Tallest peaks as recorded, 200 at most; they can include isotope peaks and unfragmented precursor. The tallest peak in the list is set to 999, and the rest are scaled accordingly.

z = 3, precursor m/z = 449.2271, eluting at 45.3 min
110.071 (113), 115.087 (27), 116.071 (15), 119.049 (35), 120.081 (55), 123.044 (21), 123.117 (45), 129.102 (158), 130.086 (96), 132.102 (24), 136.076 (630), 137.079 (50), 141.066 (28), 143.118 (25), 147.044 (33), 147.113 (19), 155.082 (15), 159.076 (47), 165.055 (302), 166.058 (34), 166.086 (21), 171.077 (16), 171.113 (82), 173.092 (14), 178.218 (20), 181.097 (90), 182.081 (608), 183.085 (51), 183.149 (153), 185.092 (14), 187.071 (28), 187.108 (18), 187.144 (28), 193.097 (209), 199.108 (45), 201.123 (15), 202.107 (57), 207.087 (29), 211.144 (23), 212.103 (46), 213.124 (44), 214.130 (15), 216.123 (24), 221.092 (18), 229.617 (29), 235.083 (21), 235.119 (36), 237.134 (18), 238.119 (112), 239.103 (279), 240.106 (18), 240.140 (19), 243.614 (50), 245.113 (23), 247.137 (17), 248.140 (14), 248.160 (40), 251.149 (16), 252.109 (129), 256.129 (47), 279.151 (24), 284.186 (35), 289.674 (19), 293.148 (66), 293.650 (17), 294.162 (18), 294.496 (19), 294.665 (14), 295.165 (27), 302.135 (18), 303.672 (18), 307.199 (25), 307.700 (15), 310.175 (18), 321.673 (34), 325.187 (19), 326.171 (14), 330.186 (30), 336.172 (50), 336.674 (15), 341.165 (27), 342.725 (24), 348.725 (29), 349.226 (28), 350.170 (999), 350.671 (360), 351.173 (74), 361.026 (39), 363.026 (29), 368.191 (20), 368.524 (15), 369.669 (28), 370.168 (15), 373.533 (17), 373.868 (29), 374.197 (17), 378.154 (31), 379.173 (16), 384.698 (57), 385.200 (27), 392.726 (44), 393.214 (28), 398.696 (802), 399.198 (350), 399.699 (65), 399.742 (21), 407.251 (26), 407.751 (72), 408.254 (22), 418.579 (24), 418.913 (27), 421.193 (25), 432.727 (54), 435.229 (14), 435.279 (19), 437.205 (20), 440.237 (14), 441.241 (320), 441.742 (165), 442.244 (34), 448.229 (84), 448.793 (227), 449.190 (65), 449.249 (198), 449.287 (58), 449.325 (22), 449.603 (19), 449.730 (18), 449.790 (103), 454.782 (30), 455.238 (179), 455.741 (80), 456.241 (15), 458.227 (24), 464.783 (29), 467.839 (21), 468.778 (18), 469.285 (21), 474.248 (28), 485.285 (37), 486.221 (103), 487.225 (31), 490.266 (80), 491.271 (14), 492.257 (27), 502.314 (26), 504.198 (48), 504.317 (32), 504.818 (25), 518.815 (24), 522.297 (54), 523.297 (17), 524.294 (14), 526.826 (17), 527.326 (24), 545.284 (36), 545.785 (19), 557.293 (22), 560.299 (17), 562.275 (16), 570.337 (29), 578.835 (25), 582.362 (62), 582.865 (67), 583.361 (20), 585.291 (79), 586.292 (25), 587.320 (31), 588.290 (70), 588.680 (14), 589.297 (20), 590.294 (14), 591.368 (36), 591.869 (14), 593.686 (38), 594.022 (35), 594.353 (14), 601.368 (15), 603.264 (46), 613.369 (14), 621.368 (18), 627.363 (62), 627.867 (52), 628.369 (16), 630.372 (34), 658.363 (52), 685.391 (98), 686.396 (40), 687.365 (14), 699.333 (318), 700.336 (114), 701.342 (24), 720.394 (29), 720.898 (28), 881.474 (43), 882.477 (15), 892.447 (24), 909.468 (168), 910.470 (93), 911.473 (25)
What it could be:
  HNPHVNPLPTGY: 99%
PTMs: none
Formula: C61H88N18O17
Bonds covered: 8 of 11
Source protein: Cytochrome c oxidase subunit 6A1, mitochondrial (COX6A1, P12074)
Protein's organism: Homo sapiens
Residues the ladder does not order: H1-N2, P3-H4, P9-T10
Labelled peaks:
m/z 110.071: immonium H
m/z 136.076: immonium Y
m/z 137.079: immonium Y isotope
m/z 141.066: int TG-H2O
m/z 159.076: int TG
m/z 171.113: int PT-CO
m/z 181.097: int PT-H2O
m/z 182.081: y1+
m/z 183.085: y1+ isotope
m/z 183.149: int PL-CO
m/z 199.108: int PT
m/z 211.144: int PL
m/z 212.103: int NP
m/z 221.092: y2-H2O+
m/z 235.083: b2-NH3+
m/z 235.119: int PH
m/z 237.134: int HV
m/z 238.119: int PTG-H2O
m/z 239.103: y2+
m/z 240.106: y2+ isotope
m/z 243.614: b4++
m/z 252.109: b2+
m/z 256.129: int PTG
m/z 293.148: b5++
m/z 293.650: b5++ isotope
m/z 325.187: int NPL
m/z 341.165: b6-H2O++
m/z 350.170: b6++
m/z 350.671: b6++ isotope
m/z 351.173: b6++ 2nd isotope
m/z 398.696: b7++
m/z 399.198: b7++ isotope
m/z 399.699: b7++ 2nd isotope
m/z 437.205: y4+
m/z 448.229: int NPHV
m/z 455.238: b8++
m/z 455.741: b8++ isotope
m/z 456.241: b8++ 2nd isotope
m/z 458.227: a4+
m/z 486.221: b4+
m/z 487.225: b4+ isotope
m/z 545.284: b10-H2O++
m/z 545.785: b10-H2O++ isotope
m/z 557.293: a5+
m/z 585.291: b5+
m/z 586.292: b5+ isotope
m/z 658.363: int PHVNPL
m/z 699.333: b6+
m/z 700.336: b6+ isotope
m/z 701.342: b6+ 2nd isotope
m/z 881.474: a8+
m/z 882.477: a8+ isotope
m/z 892.447: b8-NH3+
m/z 909.468: b8+
m/z 910.470: b8+ isotope
m/z 911.473: b8+ 2nd isotope

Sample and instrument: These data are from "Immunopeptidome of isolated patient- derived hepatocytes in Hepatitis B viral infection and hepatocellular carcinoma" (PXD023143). Origin (species): Homo sapiens. Sample conditions: extract: HLA-I bound peptides (immunoprecipitation). Protease: none. Instrument used: Orbitrap Fusion Lumos. Fragmentation used: HCD.